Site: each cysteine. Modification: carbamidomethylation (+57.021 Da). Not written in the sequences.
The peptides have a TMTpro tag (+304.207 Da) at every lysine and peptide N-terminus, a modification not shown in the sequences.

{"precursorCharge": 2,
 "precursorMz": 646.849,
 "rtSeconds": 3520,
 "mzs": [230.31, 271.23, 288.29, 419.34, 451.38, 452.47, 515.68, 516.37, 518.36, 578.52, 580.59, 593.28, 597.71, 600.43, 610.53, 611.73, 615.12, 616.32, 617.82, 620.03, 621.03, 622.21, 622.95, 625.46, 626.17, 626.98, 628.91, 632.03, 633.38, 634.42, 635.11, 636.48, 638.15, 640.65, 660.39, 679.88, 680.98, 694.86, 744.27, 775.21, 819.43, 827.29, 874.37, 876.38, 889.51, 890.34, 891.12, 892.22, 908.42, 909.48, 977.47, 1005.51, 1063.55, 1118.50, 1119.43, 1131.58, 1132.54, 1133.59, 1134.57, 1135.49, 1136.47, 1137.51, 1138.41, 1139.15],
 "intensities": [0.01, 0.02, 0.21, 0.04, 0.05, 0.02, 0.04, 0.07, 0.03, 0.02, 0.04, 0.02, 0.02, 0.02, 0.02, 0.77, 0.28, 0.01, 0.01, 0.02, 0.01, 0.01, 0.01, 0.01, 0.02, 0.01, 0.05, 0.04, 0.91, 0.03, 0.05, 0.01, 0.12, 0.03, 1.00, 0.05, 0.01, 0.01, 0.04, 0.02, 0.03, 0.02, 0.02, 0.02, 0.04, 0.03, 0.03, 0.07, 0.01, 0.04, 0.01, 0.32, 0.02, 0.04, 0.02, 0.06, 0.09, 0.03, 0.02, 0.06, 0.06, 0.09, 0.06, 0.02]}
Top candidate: NVDWGEIR (99%)
PTMs: only the fixed ones; Elemental formula: C51[13C]7H90N14[15N]2O17; Explained intensity: 51%; Cleavages seen: 6 of 7; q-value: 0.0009; Taxon: Homo sapiens; Neutral mass: 1291.683 Da; Order not fixed by the main ion series: G5-E6
Peak annotations: 288.29 (y2) | 419.34 (b1) | 518.36 (b2) | 633.38 (b3) | 634.42 (b3+i) | 638.15 (precursor-H2O²⁺) | 660.39 (y5) | 819.43 (b4) | 1005.51 (b6) | 1118.50 (b7) | 1119.43 (b7+i)

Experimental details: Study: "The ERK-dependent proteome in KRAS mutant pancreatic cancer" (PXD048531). In terms of species, the sample is from Homo sapiens. The protein sample was treated with trypsin for digestion. Note that the data were acquired on Orbitrap Fusion Lumos with CID fragmentation. Expect fragment mass errors of up to 0.5 m/z.